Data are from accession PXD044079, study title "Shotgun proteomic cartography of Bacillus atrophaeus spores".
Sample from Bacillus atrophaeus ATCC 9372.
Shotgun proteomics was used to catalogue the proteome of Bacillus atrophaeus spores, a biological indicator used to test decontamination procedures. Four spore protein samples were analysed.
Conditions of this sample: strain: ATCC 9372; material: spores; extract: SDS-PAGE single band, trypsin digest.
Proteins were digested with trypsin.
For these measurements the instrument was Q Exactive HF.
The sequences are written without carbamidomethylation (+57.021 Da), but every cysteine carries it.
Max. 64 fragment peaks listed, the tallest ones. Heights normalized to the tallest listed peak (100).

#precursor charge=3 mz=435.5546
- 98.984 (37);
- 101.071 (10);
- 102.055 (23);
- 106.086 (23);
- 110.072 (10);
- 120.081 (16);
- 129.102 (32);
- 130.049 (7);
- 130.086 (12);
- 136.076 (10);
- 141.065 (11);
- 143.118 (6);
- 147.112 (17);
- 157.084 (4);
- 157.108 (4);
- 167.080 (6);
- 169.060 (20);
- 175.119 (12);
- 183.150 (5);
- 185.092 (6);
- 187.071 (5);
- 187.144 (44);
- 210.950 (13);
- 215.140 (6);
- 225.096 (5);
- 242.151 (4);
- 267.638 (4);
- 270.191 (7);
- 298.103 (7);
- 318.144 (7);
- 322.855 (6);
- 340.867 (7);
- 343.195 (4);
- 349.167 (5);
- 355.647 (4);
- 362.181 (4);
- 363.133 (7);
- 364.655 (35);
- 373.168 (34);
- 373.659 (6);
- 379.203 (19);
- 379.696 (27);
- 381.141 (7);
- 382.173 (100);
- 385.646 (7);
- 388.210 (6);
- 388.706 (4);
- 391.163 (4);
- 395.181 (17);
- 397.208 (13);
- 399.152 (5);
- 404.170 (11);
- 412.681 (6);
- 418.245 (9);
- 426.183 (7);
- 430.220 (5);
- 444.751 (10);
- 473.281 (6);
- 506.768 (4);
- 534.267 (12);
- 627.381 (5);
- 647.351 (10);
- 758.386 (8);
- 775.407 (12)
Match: EGETIQIHSYK
Estimated probability: 99%
Mods: none | Formula: C57H89N15O20 | Monoisotopic mass: 1303.6408 Da | Precursor mass error: +0.9 ppm | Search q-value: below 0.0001 | Measured neutral mass: 1303.642 Da
Peak labels: 101.071 imm Q; 102.055 a_1+; 110.072 imm H; 129.102 y_1-H2O+; 130.086 y_1-NH3+; 136.076 imm Y; 147.112 y_1+; 169.060 b_2-H2O+; 187.071 b_2+; 267.638 y_4++; 298.103 b_3-H2O+; 343.195 internal-TIQ; 379.203 y_3-H2O+; 379.696 y_6-NH3++; 388.210 y_6++; 397.208 y_3+; 399.152 b_4-H2O+; 444.751 y_7++; 534.267 y_4+; 647.351 y_5+; 758.386 y_6-NH3+; 775.407 y_6+